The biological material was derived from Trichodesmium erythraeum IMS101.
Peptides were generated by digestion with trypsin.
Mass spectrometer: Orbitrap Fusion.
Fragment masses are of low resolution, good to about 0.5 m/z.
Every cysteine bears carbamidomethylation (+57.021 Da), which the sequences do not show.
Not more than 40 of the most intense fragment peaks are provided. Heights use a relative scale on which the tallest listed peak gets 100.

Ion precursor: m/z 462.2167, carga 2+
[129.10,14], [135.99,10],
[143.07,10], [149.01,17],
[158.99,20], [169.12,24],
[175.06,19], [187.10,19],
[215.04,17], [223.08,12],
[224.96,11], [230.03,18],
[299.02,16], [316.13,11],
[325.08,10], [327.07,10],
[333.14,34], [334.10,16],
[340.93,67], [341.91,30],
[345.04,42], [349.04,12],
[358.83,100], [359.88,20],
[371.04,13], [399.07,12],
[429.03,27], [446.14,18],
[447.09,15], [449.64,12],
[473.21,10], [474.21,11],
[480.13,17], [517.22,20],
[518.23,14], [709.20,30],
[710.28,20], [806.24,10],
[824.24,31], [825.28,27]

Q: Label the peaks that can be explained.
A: y1-H2O (129.10), Imm-W (158.99), a2 (187.10), b2 (215.04), y2 (333.14), y3 (480.13), y6 (709.20), y7-H2O (806.24), y7 (824.24)

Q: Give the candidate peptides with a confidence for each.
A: VDGGDFWK
Probability correct: 99%

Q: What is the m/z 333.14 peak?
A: The m/z 333.14 peak is y2, meaning the last 2 residues (WK), charge 1+.